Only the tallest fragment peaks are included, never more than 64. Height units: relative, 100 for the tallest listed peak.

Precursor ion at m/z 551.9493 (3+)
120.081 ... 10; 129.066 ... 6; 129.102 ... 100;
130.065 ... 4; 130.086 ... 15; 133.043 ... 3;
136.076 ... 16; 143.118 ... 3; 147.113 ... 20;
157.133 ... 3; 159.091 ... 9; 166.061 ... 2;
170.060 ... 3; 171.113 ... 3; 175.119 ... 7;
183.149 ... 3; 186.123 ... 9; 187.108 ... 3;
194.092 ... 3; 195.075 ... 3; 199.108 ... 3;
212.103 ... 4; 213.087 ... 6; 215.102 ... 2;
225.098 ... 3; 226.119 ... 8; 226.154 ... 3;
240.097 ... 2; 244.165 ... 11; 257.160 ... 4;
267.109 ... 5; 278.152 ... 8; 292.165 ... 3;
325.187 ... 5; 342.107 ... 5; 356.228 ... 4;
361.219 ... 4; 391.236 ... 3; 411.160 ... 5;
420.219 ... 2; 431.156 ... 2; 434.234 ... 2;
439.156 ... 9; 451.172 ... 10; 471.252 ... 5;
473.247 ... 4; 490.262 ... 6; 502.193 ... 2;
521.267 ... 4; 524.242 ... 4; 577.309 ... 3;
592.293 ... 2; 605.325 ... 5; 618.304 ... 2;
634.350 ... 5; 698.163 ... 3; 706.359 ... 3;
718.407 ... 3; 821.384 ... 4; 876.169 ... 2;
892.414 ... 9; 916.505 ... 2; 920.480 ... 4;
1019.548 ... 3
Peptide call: AGKVDYKAN(+0.98)EWLMK (0.99)
Chemical formula: C75H116N18O22S | Bonds covered: 11 of 13 | Measured neutral mass: 1652.826 Da | Order taken from the database: A1-G2, Y6-K7
Peak annotations: 120.08 -> b3-H2O^2, 129.07 -> b2, 129.10 -> y1-H2O, 130.09 -> y1-NH3, 136.08 -> imm. Y, 147.11 -> y1, 159.09 -> imm. W, 257.16 -> b3, 278.15 -> y2, 356.23 -> b4, 391.24 -> y3, 431.16 -> N(+0.98)EW internal, 471.25 -> b5, 502.19 -> AN(+0.98)EW internal, 577.31 -> y4, 592.29 -> y9^2, 706.36 -> y5, 821.38 -> y6, 892.41 -> y7

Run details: The biological material was derived from Homo sapiens. Sample details: clinical group: rheumatoid arthritis; material: CD8+ T cells; method: LC-MS/MS Q Exactive. For these spectra the fragmentation method was HCD.